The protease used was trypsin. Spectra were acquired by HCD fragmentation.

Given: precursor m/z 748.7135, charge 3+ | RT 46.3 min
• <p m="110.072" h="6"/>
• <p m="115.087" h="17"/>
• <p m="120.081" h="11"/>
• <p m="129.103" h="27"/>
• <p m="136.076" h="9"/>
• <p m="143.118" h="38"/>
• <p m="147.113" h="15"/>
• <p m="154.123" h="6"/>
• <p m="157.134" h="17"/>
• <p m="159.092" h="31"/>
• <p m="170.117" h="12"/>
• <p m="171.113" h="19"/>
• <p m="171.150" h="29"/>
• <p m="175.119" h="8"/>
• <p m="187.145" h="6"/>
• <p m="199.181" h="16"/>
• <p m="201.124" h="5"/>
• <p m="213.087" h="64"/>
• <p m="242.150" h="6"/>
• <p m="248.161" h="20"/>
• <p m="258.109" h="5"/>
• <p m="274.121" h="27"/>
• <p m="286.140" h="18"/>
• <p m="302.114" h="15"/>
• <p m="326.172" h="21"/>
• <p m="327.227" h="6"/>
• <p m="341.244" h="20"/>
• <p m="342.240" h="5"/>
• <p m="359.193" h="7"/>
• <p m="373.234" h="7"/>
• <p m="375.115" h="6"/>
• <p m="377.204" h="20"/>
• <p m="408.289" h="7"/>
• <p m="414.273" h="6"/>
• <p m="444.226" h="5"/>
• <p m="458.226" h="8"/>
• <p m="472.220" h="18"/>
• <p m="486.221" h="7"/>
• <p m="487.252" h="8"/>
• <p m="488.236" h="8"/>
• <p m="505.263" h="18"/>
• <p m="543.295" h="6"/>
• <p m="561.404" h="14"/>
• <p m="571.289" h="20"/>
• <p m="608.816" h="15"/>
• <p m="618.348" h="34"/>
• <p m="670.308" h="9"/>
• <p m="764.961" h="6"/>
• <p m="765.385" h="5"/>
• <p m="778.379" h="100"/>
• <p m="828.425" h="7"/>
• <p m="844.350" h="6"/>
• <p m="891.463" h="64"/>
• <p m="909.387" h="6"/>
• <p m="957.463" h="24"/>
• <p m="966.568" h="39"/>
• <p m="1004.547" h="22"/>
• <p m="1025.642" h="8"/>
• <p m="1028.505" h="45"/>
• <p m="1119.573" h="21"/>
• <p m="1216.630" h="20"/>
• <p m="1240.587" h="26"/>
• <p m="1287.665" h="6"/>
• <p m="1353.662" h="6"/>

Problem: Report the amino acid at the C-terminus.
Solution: K = lysine.

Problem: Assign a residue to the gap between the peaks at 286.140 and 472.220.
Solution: The spacing of 186.080 matches tryptophan (W), whose residue mass is 186.079.

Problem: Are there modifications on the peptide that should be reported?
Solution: Yes: carbamidomethylation on C14.

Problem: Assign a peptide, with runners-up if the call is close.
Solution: GLDWVKEEAPDILC(+57.02)LQETK, near certain, 99%

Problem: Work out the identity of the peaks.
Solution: y1-H2O 129.103; a2 143.118; y1 147.113; W immonium 159.092; b2 171.113; internal-PD 213.087; internal-LQ 242.150; y2 248.161; internal-QE 258.109; internal-LC(+57.02) 274.121; b3 286.140; internal-DW 302.114; internal-PDI 326.172; y3-H2O 359.193; y3 377.204; a4 444.226; internal-KEEA 458.226; b4 472.220; y4-H2O 487.252; y4-NH3 488.236; y4 505.263; a5 543.295; b5 571.289; y10^2 608.816; y5 618.348; y6 778.379; b7 828.425; y7 891.463; b8 957.463; y8 1004.547; b9 1028.505; y9 1119.573; y10 1216.630; b11 1240.587; y11 1287.665; b12 1353.662